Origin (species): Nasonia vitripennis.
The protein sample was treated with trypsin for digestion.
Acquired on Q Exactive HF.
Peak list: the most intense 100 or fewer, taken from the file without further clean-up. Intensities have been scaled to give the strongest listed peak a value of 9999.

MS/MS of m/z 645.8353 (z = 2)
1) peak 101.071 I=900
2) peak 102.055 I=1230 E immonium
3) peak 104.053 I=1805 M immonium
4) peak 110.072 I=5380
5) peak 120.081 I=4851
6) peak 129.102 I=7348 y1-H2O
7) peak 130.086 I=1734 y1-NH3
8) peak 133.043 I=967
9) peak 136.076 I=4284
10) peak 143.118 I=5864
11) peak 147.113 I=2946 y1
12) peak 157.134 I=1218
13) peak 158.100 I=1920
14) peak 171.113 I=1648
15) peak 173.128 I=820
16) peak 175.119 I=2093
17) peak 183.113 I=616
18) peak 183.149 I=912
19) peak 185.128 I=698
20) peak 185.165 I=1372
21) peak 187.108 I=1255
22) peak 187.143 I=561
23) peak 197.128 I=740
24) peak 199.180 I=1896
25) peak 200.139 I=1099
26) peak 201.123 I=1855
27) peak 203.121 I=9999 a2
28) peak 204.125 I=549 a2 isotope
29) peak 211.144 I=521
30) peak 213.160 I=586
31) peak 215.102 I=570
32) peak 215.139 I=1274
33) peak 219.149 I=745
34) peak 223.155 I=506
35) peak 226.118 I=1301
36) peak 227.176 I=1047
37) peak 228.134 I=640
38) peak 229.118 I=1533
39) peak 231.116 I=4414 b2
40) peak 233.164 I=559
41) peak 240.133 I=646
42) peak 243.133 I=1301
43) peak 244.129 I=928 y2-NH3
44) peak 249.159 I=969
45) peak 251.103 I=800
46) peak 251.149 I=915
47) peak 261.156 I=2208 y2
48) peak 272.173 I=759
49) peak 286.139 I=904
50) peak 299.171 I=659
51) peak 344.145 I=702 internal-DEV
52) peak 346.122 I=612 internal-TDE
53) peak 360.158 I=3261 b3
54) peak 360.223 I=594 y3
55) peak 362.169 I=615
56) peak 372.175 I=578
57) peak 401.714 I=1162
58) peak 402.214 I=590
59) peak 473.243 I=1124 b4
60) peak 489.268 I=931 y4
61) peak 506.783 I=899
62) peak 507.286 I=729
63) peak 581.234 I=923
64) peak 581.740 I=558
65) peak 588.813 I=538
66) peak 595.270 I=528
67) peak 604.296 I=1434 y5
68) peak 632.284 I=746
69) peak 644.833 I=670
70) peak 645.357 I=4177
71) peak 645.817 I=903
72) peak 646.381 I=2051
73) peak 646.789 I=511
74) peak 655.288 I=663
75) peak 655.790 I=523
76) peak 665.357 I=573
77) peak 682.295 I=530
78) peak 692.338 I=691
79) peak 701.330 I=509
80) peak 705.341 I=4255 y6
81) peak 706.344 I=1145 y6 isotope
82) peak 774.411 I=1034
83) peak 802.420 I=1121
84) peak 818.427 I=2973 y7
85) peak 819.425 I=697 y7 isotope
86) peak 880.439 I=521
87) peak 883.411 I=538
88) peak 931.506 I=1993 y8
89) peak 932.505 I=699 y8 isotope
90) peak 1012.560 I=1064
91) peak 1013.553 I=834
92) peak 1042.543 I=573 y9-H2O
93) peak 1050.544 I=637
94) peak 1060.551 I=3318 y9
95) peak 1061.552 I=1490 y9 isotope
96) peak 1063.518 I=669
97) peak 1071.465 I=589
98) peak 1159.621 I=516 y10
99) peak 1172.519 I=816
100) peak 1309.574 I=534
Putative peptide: MVELITDEVNK
Estimated probability: 99%
Close rivals: nothing close
Modifications: none
Elemental formula: C55H95N13O20S
Monoisotopic mass: 1289.6537 Da
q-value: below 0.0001
Species: Nasonia vitripennis
Order taken from the database: none
Likely co-fragmented peptide: GIDVEIHTFNQSC[Carbamidomethyl]YPR (3+, m/z 645.97): b2 (171.113), y1 (175.119), y2 (272.173), b3 (286.139), y4 (595.270), y5 (682.295), y8 (1071.465), y9 (1172.519), y10 (1309.574)